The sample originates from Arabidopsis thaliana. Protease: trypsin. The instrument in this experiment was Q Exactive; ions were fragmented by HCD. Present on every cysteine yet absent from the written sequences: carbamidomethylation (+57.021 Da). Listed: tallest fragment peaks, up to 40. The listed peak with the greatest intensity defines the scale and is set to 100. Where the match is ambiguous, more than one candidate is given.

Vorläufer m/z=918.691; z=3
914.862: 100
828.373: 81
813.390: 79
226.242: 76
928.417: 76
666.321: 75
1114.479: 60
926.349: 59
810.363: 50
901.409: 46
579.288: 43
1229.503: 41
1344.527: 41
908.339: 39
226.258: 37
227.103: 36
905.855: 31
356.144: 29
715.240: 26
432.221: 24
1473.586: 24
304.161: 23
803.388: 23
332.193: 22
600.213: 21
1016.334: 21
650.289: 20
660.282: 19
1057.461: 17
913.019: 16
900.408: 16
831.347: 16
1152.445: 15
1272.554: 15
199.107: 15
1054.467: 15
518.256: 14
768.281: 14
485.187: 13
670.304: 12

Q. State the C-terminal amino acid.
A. The residue is arginine (R).

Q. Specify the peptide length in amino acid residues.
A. Number of residues: 23.

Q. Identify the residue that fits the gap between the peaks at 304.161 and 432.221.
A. The residue matching the gap of 128.060 is glutamine (Q), residue mass 128.059.

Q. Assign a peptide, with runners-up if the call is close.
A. S(ph)VKEEDGTPEEEDDGEDFSFQER
Posterior probability: 0.98

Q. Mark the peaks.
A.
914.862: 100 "y15^2+"
828.373: 81 "b8-98"
813.390: 79 "y6"
226.242: 76 "n/a"
928.417: 76 "y7"
666.321: 75 "y5"
1114.479: 60 "y9"
926.349: 59 "b8"
810.363: 50 "n/a"
901.409: 46 "n/a"
579.288: 43 "y4"
1229.503: 41 "y10"
1344.527: 41 "y11"
908.339: 39 "b8-18"
226.258: 37 "n/a"
227.103: 36 "int PE"
905.855: 31 "y15-18^2+"
356.144: 29 "int PEE"
715.240: 26 "int PEEEDD"
432.221: 24 "y3"
1473.586: 24 "y12"
304.161: 23 "y2"
803.388: 23 "n/a"
332.193: 22 "n/a"
600.213: 21 "int PEEED"
1016.334: 21 "n/a"
650.289: 20 "n/a"
660.282: 19 "n/a"
1057.461: 17 "y8"
913.019: 16 "precursor-17^3+"
900.408: 16 "n/a"
831.347: 16 "n/a"
1152.445: 15 "b10"
1272.554: 15 "n/a"
199.107: 15 "int TP"
1054.467: 15 "b10-98"
518.256: 14 "n/a"
768.281: 14 "b6"
485.187: 13 "int PEEE"
670.304: 12 "b6-98"